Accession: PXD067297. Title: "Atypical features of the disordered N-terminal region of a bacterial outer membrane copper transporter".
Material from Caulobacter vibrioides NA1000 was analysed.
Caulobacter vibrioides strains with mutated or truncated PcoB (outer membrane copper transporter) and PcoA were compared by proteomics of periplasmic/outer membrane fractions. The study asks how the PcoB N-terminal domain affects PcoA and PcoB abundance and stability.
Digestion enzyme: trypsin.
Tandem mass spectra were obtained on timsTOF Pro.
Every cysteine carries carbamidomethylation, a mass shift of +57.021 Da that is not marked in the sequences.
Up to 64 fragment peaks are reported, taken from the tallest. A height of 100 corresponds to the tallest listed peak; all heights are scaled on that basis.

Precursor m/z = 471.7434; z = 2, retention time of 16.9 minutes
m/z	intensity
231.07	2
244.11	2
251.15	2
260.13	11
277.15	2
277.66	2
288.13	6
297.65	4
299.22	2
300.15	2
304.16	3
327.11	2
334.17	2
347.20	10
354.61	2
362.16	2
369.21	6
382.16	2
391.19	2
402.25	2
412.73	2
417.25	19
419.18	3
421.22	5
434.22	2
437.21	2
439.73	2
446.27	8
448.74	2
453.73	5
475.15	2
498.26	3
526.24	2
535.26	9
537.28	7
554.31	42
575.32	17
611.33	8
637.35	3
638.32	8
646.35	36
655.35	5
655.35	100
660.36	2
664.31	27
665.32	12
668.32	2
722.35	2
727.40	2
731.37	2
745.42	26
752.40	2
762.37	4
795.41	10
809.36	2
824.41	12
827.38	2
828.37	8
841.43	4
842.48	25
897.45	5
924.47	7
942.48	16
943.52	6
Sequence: TWTHLER 99%
Modifications: none | Formula: C42H63N13O12 | Cleavages seen: 5 of 6 | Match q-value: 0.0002 | Neutral mass: 941.472 Da | Stretches of unproven order: E6-R7
Annotated peaks: int. HL at 251.15, a(2) at 260.13, y(4)++ at 277.66, b(2) at 288.13, y(2) at 304.16, y(3) at 417.25, y(6)++ at 421.22, b(4) at 526.24, y(4)-NH3 at 537.28, y(4) at 554.31, y(5)-H2O at 637.35, y(5)-NH3 at 638.32, y(5) at 655.35, y(6)-NH3 at 824.41, y(6) at 841.43, prec at 942.48
Probably mixed in: LYETCVR, 2+, precursor 470.73. Ions: b(2) at 277.15, y(3) at 434.22, y(4) at 535.26, y(5) at 664.31, y(6) at 827.38